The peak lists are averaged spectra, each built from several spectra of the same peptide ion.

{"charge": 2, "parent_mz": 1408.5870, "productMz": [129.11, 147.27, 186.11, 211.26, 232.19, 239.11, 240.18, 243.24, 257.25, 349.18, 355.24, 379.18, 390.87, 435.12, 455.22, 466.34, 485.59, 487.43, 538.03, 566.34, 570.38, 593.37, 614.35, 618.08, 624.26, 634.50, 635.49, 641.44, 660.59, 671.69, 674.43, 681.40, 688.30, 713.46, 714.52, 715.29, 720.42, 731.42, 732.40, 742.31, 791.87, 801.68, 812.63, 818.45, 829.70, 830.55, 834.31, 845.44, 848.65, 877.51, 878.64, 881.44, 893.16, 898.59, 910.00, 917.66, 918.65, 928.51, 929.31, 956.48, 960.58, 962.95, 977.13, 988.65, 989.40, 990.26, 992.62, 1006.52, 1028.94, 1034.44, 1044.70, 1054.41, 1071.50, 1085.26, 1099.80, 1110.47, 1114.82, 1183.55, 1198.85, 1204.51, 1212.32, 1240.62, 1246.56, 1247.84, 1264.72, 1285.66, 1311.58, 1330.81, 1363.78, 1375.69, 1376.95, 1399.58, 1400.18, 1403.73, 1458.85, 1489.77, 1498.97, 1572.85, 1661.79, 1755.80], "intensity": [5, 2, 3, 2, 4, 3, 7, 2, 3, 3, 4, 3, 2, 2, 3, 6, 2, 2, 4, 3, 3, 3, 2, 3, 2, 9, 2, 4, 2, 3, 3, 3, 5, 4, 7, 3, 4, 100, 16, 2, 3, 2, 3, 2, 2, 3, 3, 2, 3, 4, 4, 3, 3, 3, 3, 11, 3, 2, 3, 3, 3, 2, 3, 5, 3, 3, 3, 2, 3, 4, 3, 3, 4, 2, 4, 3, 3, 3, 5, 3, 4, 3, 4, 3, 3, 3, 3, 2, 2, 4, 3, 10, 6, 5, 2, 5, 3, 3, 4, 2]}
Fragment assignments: 232.19 = y(2)+ +GR; 466.34 = y(4)+ +SF; 634.50 = y(6)+ +PA; 731.42 = y(7)+ +P; 917.66 = y(8)+ +W; 988.65 = y(9)+ +A; 1375.69 = y(12)+ +EEE; 1489.77 = y(13)+ +N; 1661.79 = y(15)+ +GD; 257.25 = b(2)+ +QQ; 713.46 = y(7)-H2O+; 714.52 = y(7)-NH3+; 239.11 = b(2)-H2O+; 240.18 = b(2)-NH3+; 593.37 = b(6)-H2O+; 1399.58 = precursor-H2O++; 635.49 = y(6)+ isotope; 732.40 = y(7)+ isotope; 918.65 = y(8)+ isotope
First choice: QQPAADGGGDEEGDNEEEAWPPASFGR [0.99]
Modifications: none
Molecular formula: C117H166N34O48
Intensity explained: 46%
Backbone bonds with an ion: 10 of 26

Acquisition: Sample origin: Zea mays. Fragmentation was carried out by HCD. Fragments were measured at unit resolution, so match them within 0.5 m/z.